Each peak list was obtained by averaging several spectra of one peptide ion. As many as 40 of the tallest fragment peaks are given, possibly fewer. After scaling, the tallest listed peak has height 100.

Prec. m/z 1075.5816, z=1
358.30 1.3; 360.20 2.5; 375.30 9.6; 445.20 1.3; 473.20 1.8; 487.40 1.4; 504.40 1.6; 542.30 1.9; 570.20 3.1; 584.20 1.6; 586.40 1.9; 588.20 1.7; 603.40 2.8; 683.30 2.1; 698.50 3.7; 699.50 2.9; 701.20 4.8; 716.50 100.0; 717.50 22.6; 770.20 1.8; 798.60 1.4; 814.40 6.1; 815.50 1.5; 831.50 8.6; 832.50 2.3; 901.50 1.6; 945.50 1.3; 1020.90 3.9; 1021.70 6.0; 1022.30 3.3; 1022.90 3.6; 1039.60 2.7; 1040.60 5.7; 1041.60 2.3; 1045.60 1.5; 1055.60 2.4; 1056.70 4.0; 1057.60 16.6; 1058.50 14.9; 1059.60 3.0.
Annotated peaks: 375.30 -> y3 | 603.40 -> y5 | 716.50 -> y6 | 717.50 -> y6 M+1 | 831.50 -> y7 | 832.50 -> y7 M+1 | 1057.60 -> prec-18
Shortlist:
  MLDIVELSR, very strong, 99%
Modifications: none | Formula: C46H82N12O15S | Theoretical neutral mass: 1074.5743 Da | Explained intensity: 62% | Bonds covered: 4 of 8 | Source protein: Cytochrome bd-I ubiquinol oxidase subunit 1 (cydA, P0ABJ9) | Organism: Escherichia coli

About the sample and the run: The sample originates from Escherichia coli. For these spectra the fragmentation method was CID. Fragment m/z values are accurate only to about 0.5.